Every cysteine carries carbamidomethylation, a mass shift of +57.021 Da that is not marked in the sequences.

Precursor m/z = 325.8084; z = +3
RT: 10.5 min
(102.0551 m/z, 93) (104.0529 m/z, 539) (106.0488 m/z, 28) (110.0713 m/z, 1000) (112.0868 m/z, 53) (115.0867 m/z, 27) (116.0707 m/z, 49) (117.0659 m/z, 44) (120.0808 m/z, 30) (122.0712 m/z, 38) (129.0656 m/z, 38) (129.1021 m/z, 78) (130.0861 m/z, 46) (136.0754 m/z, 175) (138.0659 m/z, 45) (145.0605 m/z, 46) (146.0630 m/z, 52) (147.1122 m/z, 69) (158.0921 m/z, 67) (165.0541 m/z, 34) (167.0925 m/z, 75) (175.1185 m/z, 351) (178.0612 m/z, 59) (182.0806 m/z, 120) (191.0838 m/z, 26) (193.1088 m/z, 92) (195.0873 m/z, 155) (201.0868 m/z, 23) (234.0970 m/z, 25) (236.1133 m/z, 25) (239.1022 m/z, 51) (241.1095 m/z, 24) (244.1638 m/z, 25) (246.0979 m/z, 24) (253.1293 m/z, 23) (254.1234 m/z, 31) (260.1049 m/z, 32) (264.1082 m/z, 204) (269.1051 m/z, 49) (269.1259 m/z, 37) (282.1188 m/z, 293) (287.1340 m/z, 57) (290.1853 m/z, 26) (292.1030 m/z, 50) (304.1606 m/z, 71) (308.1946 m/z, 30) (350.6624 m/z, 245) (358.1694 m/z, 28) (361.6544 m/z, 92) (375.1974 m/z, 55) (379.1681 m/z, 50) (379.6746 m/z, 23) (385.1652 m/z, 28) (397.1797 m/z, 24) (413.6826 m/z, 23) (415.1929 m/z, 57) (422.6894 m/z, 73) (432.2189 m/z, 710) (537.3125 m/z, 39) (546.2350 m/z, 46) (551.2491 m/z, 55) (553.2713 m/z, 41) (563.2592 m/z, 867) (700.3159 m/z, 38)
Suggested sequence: MSGHMGAER
Match probability: 99%
Mods: none; Calculated monoisotopic mass: 974.4062 Da; Precursor mass error: -2.9 ppm; Matched intensity: 77%; Backbone bonds with an ion: 7 of 8; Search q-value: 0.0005; Observed mass: 974.403 Da
Fragment annotation:
- 102.06: imm. E
- 104.05: imm. M
- 110.07: imm. H
- 112.09: imm. R-NH3
- 117.07: internal SG-CO
- 129.07: internal GA
- 145.06: internal SG
- 158.09: y1-NH3
- 167.09: internal GH-CO
- 175.12: y1
- 191.08: a2
- 195.09: internal GH
- 201.09: internal AE
- 241.11: internal HM-CO
- 260.10: internal MGA
- 264.11: internal SGH-H2O
- 269.11: internal HM
- 282.12: internal SGH
- 287.13: y2-NH3
- 304.16: y2
- 350.66: y6++
- 358.17: y3-NH3
- 375.20: y3
- 413.68: y8-H2O++
- 415.19: y4-NH3
- 422.69: y8++
- 432.22: y4
- 546.24: y5-NH3
- 563.26: y5
- 700.32: y6

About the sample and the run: The protease here was trypsin. The data come from Q Exactive.